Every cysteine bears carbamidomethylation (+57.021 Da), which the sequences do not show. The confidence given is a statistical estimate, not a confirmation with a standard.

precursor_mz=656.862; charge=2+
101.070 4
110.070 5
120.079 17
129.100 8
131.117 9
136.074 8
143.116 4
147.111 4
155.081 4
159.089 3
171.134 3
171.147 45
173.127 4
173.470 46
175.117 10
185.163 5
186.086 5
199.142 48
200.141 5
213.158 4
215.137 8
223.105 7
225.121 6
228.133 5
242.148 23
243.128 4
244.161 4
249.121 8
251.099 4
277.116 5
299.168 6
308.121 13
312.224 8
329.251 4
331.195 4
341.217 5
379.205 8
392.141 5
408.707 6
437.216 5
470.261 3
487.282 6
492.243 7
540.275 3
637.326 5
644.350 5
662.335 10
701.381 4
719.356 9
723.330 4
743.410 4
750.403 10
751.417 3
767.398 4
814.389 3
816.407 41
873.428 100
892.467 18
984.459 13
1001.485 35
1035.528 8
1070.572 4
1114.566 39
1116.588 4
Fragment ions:
| m/z | ion |
|---|---|
| 101.070 | immonium Q |
| 120.079 | immonium F |
| 155.081 | int. GP |
| 159.089 | immonium W |
| 171.147 | a2 |
| 175.117 | y1 |
| 185.163 | int. VL-CO |
| 186.086 | int. QG |
| 199.142 | b2 |
| 213.158 | int. VL |
| 242.148 | int. LQ |
| 299.168 | int. LQG |
| 312.224 | b3 |
| 341.217 | int. VLQ |
| 379.205 | y3 |
| 408.707 | y7^2+ |
| 437.216 | y8^2+ |
| 662.335 | y5 |
| 719.356 | y6 |
| 816.407 | y7 |
| 873.428 | y8 |
| 984.459 | y9-NH3 |
| 1001.485 | y9 |
| 1114.566 | y10 |
Candidates: {"VVLQGPGPWGFR": "99%"}
PTMs: none; Calculated monoisotopic mass: 1311.7088 Da; Matched intensity: 63%; Backbone bonds with an ion: 8 of 11; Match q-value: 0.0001; Observed mass: 1311.709 Da

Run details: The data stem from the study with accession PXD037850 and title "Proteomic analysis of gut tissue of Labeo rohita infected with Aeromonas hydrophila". Source organism: Labeo rohita. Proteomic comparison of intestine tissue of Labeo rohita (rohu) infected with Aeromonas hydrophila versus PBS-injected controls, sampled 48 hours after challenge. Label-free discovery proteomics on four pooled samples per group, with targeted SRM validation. Sample conditions: material: intestine tissue; treatment: vehicle (PBS injection); time: 48 hours post infection. Protease used: trypsin. Instrument: Orbitrap Fusion, HCD.